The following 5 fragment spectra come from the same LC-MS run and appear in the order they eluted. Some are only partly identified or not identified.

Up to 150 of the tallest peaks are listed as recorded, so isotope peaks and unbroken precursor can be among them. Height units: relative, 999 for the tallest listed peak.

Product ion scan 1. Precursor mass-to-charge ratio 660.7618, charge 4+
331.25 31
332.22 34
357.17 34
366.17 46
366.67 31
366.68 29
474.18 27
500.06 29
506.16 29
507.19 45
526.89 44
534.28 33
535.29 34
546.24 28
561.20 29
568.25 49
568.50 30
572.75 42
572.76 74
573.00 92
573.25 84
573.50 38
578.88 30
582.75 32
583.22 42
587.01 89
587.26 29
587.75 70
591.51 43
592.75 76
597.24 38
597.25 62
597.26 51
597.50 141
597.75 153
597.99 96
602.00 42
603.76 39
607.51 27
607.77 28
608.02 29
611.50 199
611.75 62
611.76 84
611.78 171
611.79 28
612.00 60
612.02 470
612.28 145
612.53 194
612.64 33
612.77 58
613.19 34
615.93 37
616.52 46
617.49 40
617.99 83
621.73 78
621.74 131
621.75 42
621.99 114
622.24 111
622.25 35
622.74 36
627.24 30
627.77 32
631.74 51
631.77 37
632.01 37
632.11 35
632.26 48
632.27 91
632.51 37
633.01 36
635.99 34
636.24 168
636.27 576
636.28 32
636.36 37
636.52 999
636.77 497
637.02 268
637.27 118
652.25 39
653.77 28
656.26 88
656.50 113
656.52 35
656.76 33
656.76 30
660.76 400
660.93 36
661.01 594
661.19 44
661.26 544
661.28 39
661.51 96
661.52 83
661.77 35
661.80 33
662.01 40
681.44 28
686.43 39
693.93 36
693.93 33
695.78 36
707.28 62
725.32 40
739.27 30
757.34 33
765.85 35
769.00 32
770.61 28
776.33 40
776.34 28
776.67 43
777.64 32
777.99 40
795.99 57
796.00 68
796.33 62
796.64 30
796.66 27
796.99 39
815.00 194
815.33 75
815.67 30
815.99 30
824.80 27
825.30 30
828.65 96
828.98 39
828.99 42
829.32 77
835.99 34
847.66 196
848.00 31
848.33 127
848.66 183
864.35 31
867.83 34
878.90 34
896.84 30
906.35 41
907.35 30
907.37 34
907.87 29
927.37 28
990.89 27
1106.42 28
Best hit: VGPGNHGTEGSGGERHS(ph)DTDS(ph)DRR
P(correct): 40%
Next best: VGPGNHGTEGSGGERHS(ph)DT(ph)DSDRR 20%; VGPGNHGTEGS(ph)GGERHSDTDS(ph)DRR 10%; VGPGNHGT(ph)EGSGGERHSDTDS(ph)DRR 10%
Explained peaks for the leading candidate: 366.17: y6-H3PO4^2+ | 366.67: y6-H3PO4^2+ isotope | 507.19: y8-H3PO4^2+ | 578.88: y14^3+ | 621.73: y22^4+ | 621.99: y22^4+ isotope | 622.24: y22^4+ 2nd isotope | 635.99: y23^4+ | 636.27: p-H3PO4^4+ | 636.52: p-H3PO4^4+ isotope | 636.77: p-H3PO4^4+ 2nd isotope | 637.02: p-H3PO4^4+ 3rd isotope | 653.77: y10-H3PO4^2+ | 656.26: p-H2O^4+ | 656.50: p-NH3^4+ | 656.76: p-NH3^4+ isotope | 660.76: p^4+ | 661.01: p^4+ isotope | 661.26: p^4+ 2nd isotope | 661.51: p^4+ 3rd isotope | 739.27: y19^3+ | 770.61: b22^3+ | 828.65: y22^3+ | 828.98: y22^3+ isotope | 828.99: y22^3+ isotope | 829.32: y6 | 847.66: y23^3+ | 906.35: b18^2+ | 990.89: y18-H3PO4^2+ | 1106.42: b22-H3PO4^2+

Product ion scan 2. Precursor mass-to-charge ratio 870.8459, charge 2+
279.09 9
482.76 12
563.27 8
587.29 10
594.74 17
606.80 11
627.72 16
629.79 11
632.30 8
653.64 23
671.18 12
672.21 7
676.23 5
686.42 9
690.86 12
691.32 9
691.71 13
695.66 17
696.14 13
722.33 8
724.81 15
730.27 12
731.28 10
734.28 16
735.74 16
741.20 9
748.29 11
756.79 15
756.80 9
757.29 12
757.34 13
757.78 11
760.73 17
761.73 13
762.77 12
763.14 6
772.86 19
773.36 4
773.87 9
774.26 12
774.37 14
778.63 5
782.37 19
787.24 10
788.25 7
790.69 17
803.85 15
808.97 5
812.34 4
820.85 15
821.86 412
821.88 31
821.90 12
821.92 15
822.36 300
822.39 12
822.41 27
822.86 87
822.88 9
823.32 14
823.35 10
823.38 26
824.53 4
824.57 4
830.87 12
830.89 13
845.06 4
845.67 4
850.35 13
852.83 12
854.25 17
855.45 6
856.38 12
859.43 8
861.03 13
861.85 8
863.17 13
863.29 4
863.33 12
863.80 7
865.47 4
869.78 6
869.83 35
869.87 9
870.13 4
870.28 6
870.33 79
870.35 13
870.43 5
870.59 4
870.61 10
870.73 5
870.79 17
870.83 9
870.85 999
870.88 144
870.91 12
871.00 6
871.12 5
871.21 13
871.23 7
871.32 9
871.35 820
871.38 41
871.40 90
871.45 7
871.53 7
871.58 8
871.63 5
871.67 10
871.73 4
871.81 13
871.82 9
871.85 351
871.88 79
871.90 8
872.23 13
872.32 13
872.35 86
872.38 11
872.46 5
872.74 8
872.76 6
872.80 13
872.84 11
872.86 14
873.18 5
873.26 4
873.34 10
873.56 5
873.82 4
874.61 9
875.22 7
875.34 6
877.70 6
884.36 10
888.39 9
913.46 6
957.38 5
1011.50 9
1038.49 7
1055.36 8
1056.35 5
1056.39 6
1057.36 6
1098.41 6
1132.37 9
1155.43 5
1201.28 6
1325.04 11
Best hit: LDS(ph)DRVSSAS(ph)STAER
P(correct): 15%
Next best: LDSDRVSS(ph)AS(ph)STAER 10%; LDSDRVS(ph)SAS(ph)STAER 10%
Explained peaks for the leading candidate: 563.27: y5 | 632.30: y6-H3PO4 | 730.27: y6 | 731.28: y6 isotope | 748.29: y13-NH3^2+ | 756.79: y13^2+ | 757.29: y13^2+ isotope | 757.78: y13^2+ 2nd isotope | 821.86: p-H3PO4^2+ | 861.85: p-H2O^2+ | 870.85: p^2+ | 957.38: y9-H2O

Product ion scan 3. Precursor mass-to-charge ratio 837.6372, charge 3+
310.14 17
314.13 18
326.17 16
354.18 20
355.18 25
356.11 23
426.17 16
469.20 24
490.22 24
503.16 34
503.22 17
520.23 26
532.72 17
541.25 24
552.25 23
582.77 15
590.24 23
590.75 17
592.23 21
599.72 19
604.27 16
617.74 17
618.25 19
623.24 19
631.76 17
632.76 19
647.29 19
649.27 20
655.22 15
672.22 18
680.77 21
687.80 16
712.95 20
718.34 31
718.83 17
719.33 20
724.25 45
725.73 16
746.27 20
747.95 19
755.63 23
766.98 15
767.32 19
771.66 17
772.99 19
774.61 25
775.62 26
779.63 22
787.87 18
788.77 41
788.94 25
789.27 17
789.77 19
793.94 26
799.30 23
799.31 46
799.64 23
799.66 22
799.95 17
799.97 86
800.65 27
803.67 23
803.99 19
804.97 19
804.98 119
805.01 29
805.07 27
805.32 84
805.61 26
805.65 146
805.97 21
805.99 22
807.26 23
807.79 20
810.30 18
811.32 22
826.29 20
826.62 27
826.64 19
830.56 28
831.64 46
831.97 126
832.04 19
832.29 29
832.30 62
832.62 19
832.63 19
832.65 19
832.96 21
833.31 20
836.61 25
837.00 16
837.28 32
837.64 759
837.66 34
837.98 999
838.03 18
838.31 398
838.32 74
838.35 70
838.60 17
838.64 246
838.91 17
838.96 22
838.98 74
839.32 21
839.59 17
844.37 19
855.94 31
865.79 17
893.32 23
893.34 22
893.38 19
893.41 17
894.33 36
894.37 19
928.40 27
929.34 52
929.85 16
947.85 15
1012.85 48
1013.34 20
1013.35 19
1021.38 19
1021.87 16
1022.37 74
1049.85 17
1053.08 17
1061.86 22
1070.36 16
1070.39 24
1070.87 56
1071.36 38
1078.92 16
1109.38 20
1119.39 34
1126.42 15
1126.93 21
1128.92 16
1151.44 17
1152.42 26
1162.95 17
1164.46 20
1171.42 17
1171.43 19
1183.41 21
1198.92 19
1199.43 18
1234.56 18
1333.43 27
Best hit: NGSLDS(ph)PGKQDT(ph)EEDEEEDEK
P(correct): 85%
Next best: NGS(ph)LDSPGKQDT(ph)EEDEEEDEK 10%
PTMs: phosphorylation on S6 and phosphorylation on T12 | Elemental formula: C92H145N25O53P2 | Precursor error: +0.1 ppm | Backbone bonds with an ion: 11 of 20 | Protein: Nuclear migration protein nudC (NUDC, Q9Y266) | Species: Homo sapiens
Explained peaks for the leading candidate: 354.18: b4-H2O | 469.20: b5-H2O | 520.23: y4 | 532.72: b10^2+ | 541.25: b11-H3PO4^2+ | 590.24: b11^2+ | 590.75: b11^2+ isotope | 617.74: y10-H3PO4^2+ | 631.76: b12-H3PO4^2+ | 649.27: y5 | 672.22: b12-NH3^2+ | 724.25: y11^2+ | 804.98: p-H3PO4^3+ | 805.32: p-H3PO4^3+ isotope | 805.65: p-H3PO4^3+ 2nd isotope | 805.99: p-H3PO4^3+ 3rd isotope | 831.64: p-H2O^3+ | 831.97: p-NH3^3+ | 832.29: p-NH3^3+ isotope | 832.30: p-NH3^3+ isotope | 832.62: p-NH3^3+ 2nd isotope | 832.63: p-NH3^3+ 2nd isotope | 832.96: p-NH3^3+ 3rd isotope | 837.64: p^3+ | 837.98: p^3+ isotope | 838.31: p^3+ 2nd isotope | 893.34: y7 | 929.34: y15^2+ | 929.85: y15^2+ isotope | 1012.85: y16^2+ | 1013.34: y16^2+ isotope | 1013.35: y16^2+ isotope | 1021.38: y17-H3PO4^2+ | 1022.37: y8 | 1061.86: y17-NH3^2+ | 1070.36: y17^2+ | 1109.38: b19-H2O^2+ | 1151.44: y9 | 1198.92: y20^2+

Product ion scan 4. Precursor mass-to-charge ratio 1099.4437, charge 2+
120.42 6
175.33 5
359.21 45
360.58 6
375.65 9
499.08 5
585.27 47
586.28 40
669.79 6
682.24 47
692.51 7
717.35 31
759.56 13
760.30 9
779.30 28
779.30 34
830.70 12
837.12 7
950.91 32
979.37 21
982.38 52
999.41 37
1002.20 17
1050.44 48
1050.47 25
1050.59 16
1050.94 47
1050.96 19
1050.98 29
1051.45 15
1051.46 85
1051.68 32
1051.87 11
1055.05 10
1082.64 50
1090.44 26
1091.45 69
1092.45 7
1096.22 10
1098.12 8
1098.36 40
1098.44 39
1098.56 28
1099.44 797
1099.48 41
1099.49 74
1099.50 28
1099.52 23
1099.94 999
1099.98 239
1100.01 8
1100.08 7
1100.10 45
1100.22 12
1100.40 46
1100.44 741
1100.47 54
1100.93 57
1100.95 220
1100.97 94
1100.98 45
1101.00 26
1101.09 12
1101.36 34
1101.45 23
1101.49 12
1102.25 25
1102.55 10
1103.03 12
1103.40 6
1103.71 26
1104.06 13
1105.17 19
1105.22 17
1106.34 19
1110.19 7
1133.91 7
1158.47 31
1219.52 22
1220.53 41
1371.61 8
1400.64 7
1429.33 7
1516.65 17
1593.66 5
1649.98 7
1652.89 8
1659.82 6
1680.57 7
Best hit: LSEGS(ph)QPAEEEEDQETPSR
P(correct): 35%
Next best: LS(ph)EGSQPAEEEEDQETPSR 20%
Explained peaks for the leading candidate: 682.24: b6 | 717.35: y6 | 779.30: b7 | 979.37: b9 | 1050.44: p-H3PO4^2+ | 1050.94: p-H3PO4^2+ isotope | 1051.45: p-H3PO4^2+ 2nd isotope | 1090.44: p-H2O^2+ | 1099.44: p^2+ | 1219.52: y10 | 1516.65: y13

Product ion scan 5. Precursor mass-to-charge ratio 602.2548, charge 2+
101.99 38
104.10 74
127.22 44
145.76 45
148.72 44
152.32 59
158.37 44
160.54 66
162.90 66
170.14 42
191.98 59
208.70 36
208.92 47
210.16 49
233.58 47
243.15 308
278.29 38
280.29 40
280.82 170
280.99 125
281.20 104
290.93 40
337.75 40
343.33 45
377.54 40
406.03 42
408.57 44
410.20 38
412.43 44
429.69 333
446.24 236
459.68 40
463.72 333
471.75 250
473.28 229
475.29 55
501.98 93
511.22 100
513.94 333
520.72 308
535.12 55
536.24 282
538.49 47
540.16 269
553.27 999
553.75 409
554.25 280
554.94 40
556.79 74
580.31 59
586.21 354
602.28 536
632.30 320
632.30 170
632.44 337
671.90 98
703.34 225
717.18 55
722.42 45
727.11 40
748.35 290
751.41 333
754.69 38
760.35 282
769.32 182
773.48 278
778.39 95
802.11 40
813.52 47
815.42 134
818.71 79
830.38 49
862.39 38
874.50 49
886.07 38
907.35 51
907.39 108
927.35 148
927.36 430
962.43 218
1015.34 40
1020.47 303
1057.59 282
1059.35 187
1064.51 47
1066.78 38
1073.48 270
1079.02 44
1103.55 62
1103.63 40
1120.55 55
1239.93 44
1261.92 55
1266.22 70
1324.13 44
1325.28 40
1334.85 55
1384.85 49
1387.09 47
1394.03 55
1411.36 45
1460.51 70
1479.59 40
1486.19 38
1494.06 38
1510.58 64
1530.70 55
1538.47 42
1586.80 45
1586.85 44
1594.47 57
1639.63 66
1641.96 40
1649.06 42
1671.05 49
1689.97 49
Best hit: YLS(ph)GADAGVDR
P(correct): 99%
Next best: none
PTMs: phosphorylation on S3 | Elemental formula: C47H75N14O21P | Precursor error: -1.5 ppm | Backbone bonds with an ion: 6 of 10 | Protein: BUD13 homolog (BUD13, Q9BRD0) | Species: Homo sapiens
Explained peaks: 446.24: y4 | 520.72: y10^2+ | 553.27: p-H3PO4^2+ | 632.30: y6 | 703.34: y7 | 760.35: y8 | 927.36: y9

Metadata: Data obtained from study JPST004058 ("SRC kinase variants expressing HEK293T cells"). Material from Homo sapiens was analysed. Sample details: strain: HEK293T; material: cell lysate; extract: TiO2 phosphopeptide enrichment; genotype: GFP only (control). The protease used was trypsin.